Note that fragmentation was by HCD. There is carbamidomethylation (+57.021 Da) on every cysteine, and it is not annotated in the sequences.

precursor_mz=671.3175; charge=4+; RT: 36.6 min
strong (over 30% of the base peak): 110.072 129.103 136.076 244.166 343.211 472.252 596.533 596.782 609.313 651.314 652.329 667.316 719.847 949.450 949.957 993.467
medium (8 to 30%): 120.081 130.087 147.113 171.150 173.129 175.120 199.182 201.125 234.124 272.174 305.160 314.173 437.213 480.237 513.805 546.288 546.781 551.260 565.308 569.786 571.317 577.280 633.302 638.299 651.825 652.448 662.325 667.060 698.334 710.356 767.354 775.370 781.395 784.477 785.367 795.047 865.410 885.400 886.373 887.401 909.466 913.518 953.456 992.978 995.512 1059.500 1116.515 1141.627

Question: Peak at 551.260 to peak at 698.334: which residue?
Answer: Between the peaks lies a gap of 147.074, matching phenylalanine (F), for which the residue mass is 147.068.

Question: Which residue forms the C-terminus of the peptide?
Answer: That is arginine (R).

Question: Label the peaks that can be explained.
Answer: 175.120 y1+ +R, 272.174 y2+ +P, 343.211 y3+ +A, 472.252 y4+ +E, 609.313 y5+ +H, 305.160 y5++, 710.356 y6+ +T, 781.395 y7+ +A, 909.466 y8+ +Q, 569.786 y10++ +TQ, 651.314 y11++ +Y, 719.847 y12++ +H, 480.237 y12+++, 865.410 y14++ +YQ, 577.280 y14+++, 949.450 y16++ +PA, 633.302 y16+++, 992.978 y17++ +S, 662.325 y17+++, 795.047 y20+++ +HNF, 596.533 y20++++, 437.213 b4+, 551.260 b5+ +N, 698.334 b6+ +F, 785.367 b7+ +S, 953.456 b9+ +PA, 1116.515 b10+ +Y, 887.401 b15++, 775.370 y13-NH3++, 767.354 b7-H2O+, 667.060 precursor-NH3++++, 110.072 Imm-H, 120.081 Imm-F, 136.076 Imm-Y, 596.782 y20++++ isotope, 667.316 precursor-NH3++++ isotope, 949.957 y16++ isotope

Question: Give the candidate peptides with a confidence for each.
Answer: DAIHNFSPAYQHYTQQATHEAPR, 99%